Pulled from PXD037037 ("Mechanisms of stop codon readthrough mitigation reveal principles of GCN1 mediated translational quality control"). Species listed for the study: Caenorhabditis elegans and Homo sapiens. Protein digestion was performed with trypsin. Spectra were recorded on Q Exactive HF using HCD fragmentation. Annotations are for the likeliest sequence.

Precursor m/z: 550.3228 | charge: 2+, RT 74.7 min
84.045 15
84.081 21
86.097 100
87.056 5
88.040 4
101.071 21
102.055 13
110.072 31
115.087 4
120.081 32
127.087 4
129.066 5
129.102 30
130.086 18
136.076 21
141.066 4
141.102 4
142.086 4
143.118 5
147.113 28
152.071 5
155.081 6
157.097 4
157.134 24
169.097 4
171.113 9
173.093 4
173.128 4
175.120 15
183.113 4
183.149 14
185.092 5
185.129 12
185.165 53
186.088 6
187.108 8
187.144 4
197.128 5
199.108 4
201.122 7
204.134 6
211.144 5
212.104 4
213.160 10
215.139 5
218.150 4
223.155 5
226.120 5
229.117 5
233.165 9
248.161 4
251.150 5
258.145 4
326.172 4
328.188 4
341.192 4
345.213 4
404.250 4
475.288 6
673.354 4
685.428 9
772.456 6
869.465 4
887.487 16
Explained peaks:
* 84.081 = imm. K-NH3
* 86.097 = imm. L/I
* 88.040 = imm. D
* 129.102 = y1-H2O
* 130.086 = y1-NH3
* 147.113 = y1
* 185.165 = a2
* 213.160 = b2
* 258.145 = int. GTV
* 328.188 = b3
* 404.250 = y4
* 475.288 = y5
* 685.428 = y7
* 772.456 = y8
* 869.465 = y9-H2O
* 887.487 = y9
Ranked matches:
1. VIDSPIAGTVK, probability 0.99
Mods: none; Theoretical neutral mass: 1098.6285 Da; Mass error: +2.3 ppm; Bond coverage: 6 of 10; Protein: Pyruvate carboxylase 1 (pyc-1, O17732); Position in protein: 1144-1154; Termini: one end was not made by the enzyme; Order not shown by the fragments: V1-I2, P5-I6, G8-V10